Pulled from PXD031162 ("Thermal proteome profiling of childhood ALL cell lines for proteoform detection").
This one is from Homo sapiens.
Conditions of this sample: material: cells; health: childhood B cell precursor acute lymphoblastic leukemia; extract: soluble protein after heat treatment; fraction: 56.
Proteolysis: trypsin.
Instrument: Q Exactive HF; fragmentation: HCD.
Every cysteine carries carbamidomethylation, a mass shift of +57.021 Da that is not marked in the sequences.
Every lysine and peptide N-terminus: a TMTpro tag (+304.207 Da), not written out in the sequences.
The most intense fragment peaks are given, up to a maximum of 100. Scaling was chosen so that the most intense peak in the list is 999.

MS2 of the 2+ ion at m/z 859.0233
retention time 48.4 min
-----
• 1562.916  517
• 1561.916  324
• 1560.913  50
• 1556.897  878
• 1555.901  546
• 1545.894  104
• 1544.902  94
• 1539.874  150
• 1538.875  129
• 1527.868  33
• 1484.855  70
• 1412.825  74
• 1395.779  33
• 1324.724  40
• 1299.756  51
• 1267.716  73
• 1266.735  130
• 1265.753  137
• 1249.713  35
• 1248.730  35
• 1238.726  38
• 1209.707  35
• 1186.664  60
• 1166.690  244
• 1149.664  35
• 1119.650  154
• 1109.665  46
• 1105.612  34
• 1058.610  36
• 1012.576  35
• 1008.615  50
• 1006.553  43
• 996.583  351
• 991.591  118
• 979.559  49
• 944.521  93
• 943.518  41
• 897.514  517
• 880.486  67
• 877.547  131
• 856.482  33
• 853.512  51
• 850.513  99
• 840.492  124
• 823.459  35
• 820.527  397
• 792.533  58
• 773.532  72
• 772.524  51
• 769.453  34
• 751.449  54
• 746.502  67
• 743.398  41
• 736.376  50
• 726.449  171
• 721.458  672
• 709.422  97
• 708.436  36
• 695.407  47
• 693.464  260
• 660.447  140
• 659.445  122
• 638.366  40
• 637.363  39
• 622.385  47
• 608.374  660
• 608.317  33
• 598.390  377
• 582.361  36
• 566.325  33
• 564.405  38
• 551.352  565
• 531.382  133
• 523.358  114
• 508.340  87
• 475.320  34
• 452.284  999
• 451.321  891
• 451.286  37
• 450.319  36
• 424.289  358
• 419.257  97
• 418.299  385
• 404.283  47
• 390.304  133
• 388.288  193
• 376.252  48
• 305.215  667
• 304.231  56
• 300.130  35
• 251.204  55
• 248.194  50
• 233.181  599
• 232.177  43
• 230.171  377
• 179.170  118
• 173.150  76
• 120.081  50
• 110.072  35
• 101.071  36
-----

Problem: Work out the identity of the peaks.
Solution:
ion	m/z
y1 +K	451.321
y2 +F	598.390
y3 +Q	726.449
y4 +N	840.492
y5 +G	897.514
y6 +V	996.583
y7 +I	1109.665
y8 +G	1166.690
y9 +V	1265.753
b1 +F	452.284
b2 +V	551.352
b3 +G	608.374
b4 +I	721.458
b5 +V	820.527
b6 +G	877.547
b7 +N	991.591
b8 +Q	1119.650
y3-H2O	708.436
y3-NH3	709.422
y4-NH3	823.459
y5-NH3	880.486
y6-NH3	979.559
y8-NH3	1149.664
a1	424.289
a2	523.358
a4	693.464
a5	792.533
parent-NH3 2+	850.513
internal-GNQ	300.130
imm(Q)	101.071
imm(F)	120.081
intact tag	305.215

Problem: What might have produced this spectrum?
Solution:
  FVGIVGNQFK (confidence 99%)

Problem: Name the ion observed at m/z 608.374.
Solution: That peak, m/z 608.374, is b3: the first 3 residues (FVG), charge 1+.